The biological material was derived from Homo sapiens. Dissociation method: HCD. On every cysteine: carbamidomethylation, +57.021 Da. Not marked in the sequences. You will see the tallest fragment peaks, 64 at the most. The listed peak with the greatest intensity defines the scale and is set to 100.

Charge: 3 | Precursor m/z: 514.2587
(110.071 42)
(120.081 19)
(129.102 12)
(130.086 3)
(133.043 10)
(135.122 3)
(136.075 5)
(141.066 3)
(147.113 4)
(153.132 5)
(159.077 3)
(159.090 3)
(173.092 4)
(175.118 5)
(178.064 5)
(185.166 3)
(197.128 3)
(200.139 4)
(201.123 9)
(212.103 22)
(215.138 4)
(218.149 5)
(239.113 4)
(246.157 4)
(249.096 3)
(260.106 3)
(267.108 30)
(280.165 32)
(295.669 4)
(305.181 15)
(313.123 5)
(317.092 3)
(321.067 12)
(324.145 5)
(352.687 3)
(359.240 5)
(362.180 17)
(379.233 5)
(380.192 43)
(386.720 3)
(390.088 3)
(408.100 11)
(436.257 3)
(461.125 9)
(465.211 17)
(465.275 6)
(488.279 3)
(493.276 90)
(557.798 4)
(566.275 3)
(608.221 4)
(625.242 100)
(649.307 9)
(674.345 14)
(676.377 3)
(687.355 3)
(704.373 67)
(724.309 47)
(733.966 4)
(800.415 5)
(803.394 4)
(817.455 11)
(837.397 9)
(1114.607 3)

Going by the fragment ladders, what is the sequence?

Precursor at m/z 514.2587 and 3+, hence neutral mass 1539.754 Da.

Beginning at water plus a proton (19.018), read the y ions from the C-terminus:
y1 147.113: +128.095 = K
y2 218.149: +71.036 = A
y3 305.181: +87.032 = S
y4 465.211: +160.030 = C(+57.02)
y5 625.242: +160.031 = C(+57.02)
y6 724.309: +99.067 = V
y7 837.397: +113.088 = L/I
From the final y ion to the full peptide (MH+): 703.36 = a gap, not read here

The b-ion series, read from the N-terminus, with a start of 1.007 (one proton):
b2 267.108: +266.101 = a gap that could be E + H
b3 380.192: +113.084 = L/I
b4 493.276: +113.084 = L/I
b6 704.373: +211.097 = a gap that could be N + P
b7 817.455: +113.082 = L/I

Combined: [266.101]LL[211.097]LVCCSAK. These steps give only the mass of each gap. L stands for leucine or isoleucine, which have the same mass.

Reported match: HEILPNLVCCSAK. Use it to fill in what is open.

Gap 266.101 -> HE (266.102)
Gap 211.097 -> PN (211.096)
Whole peptide: calculated 1539.754 Da, measured 1539.754.

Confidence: 99%
Fragment matches:
- y5, 625.24
- b4, 493.28
- b6, 704.37
- y6, 724.31
- b3, 380.19
- H immonium, 110.07
- b2, 267.11
- PN internal, 212.10
- b3-H2O, 362.18
- y4, 465.21
- y3, 305.18
- y1-H2O, 129.10
- CC internal, 321.07
- b7, 817.46
- CCS internal, 408.10
- C(cam) immonium, 133.04
- y7, 837.40
- y2-NH3, 201.12
- y5++, 313.12
- y2, 218.15
- y2-H2O, 200.14
- y1, 147.11
- b5++, 295.67
- y5-NH3, 608.22
- a2, 239.11
- a6, 676.38
- VC internal, 260.11
- SA-H2O internal, 141.07
- b2-H2O, 249.10
- b6++, 352.69
- SA internal, 159.08
- CCS-H2O internal, 390.09
- y1-NH3, 130.09